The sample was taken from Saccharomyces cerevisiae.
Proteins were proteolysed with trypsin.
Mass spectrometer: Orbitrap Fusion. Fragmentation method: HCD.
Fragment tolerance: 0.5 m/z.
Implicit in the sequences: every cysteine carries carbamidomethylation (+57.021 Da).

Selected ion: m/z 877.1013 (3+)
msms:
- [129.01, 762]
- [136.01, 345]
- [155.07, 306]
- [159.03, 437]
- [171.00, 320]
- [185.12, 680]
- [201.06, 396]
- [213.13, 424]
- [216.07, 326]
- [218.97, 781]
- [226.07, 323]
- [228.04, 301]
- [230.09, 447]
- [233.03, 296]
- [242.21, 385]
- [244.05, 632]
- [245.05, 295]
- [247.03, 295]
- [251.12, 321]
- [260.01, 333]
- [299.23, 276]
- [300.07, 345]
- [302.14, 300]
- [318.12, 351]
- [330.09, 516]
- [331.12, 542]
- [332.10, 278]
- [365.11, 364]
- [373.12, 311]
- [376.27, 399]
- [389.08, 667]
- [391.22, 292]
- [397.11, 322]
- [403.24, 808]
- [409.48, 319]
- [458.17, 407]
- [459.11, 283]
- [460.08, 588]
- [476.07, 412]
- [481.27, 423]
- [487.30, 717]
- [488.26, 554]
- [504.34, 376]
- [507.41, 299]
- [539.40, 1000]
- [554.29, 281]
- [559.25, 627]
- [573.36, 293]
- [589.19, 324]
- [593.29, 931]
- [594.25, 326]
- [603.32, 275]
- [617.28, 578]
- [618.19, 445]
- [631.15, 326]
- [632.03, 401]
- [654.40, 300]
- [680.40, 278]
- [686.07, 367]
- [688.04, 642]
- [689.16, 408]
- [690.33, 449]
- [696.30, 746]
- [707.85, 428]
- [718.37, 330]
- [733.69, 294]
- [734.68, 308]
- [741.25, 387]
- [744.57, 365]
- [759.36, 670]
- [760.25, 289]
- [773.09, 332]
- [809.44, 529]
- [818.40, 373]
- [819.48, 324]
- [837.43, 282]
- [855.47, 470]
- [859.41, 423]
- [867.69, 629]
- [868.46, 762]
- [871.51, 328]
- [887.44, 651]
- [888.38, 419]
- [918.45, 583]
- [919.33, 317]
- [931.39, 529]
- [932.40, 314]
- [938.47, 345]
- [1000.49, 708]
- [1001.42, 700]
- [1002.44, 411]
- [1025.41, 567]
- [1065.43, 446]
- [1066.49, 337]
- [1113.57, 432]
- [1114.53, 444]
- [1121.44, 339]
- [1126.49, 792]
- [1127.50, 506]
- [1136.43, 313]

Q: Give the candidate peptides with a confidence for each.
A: LHNIDPQLTNDEITSELSQYYK[Label:13C(6)15N(2)]
How sure: secure, 99%

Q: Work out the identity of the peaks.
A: immonium Y at 136.01, y(1) at 155.07, b(2)-H2O at 233.03, b(2) at 251.12, y(2) at 318.12, b(3) at 365.11, y(3) at 481.27, b(5) at 593.29, b(5) iso1 at 594.25, b(6) at 690.33, y(5) at 696.30, y(12)-H2O++ or y(12)-NH3++ at 733.69, y(6) at 809.44, b(7) at 818.40, b(15)-H2O++ at 837.43, b(8) at 931.39, b(8) iso1 at 932.40, y(7) at 938.47, y(8) at 1025.41, y(9) at 1126.49, y(9) iso1 at 1127.50